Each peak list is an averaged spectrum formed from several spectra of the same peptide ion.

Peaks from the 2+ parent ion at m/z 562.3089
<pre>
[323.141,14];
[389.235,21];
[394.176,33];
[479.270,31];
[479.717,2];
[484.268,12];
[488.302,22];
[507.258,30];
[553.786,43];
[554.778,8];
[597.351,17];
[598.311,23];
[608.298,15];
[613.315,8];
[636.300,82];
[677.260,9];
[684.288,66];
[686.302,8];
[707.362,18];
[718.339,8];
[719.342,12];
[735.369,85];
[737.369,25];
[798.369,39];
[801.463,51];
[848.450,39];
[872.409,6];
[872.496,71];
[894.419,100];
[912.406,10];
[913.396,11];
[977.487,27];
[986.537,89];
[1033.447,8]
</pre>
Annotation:
323.141 → b3
389.235 → y3
394.176 → b4
479.270 → a5
488.302 → y4
507.258 → b5
553.786 → precursor-NH3++
608.298 → a6
636.300 → b6
718.339 → b7-NH3
735.369 → b7
801.463 → y7
848.450 → b8
872.496 → y8
977.487 → b9
986.537 → y9
Rank 1: HNAAIEVLEK
Estimated probability: 99%
Elemental formula: C49H82N14O16
Bond coverage: 9 of 9
Residues the ladder does not order: none

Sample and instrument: In terms of species, the sample is from Zea mays. Fragmentation technique: CID.